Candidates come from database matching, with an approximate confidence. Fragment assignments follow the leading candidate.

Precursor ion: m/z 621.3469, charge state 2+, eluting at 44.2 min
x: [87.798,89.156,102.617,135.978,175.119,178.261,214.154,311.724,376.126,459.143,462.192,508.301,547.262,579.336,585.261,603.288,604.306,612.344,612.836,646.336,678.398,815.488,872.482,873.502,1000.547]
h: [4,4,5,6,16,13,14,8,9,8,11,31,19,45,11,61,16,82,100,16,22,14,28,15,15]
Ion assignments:
175.119 y_1
214.154 a_2
508.301 y_4
547.262 b_5-17
579.336 y_5
612.344 p-18(2+)
612.836 p-17(2+)
646.336 b_6-17
678.398 y_6
872.482 y_8
1000.547 y_9
Sequences that fit:
#1 QLQGHVAPHVR, 0.99
Error: +0.3 ppm
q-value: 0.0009
Neutral mass: 1240.679 Da
Order taken from the database: Q1-L2, G4-H5, P8-V10

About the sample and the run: Conditions of this sample: organism: Saccharomyces cerevisiae. The digesting enzyme was trypsin. Fragmentation used: HCD.